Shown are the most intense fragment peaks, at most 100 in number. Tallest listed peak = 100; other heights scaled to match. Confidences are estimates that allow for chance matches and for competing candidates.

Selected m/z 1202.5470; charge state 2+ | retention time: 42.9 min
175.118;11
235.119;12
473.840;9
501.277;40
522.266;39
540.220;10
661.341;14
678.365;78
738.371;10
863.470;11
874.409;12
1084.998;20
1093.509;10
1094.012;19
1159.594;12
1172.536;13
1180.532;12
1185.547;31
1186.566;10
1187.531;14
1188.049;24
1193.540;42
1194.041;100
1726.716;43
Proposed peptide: MSPHSLTC[Carbamidomethyl]VTSSHWDRPYSR [highly likely]
Modifications: carbamidomethylation on C8
Formula: C102H154N32O32S2
Theoretical neutral mass: 2403.0848 Da
Precursor error: -2.2 ppm
Share of listed intensity explained: 72%
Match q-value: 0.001
Protein: Glycine dehydrogenase (decarboxylating), mitochondrial (GLDC, P23378)
Residues: 947-966
Stretches of unproven order: M1-S2, P3-S5, L6-D15, P17-S19
Labelled peaks:
* 175.118 = y1
* 522.266 = y4
* 678.365 = y5
* 1093.509 = y18++
* 540.220 = b5
* 1726.716 = b15
* 661.341 = y5-NH3
* 1185.547 = y9-H2O
* 1084.998 = y18-NH3++
* 1193.540 = parent-H2O++
* 235.119 = internal PH
* 1094.012 = y18++ 13C
* 1194.041 = parent-H2O++ 13C

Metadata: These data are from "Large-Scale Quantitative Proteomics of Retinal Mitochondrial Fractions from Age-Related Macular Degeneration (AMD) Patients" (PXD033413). Sample: Homo sapiens. Sample details: material: retinal pigment epithelium, organelle-enriched fraction; clinical group: no AMD (Minnesota Grading System stage 1). Digestion protease: trypsin. The measurements were made on Orbitrap Fusion Lumos.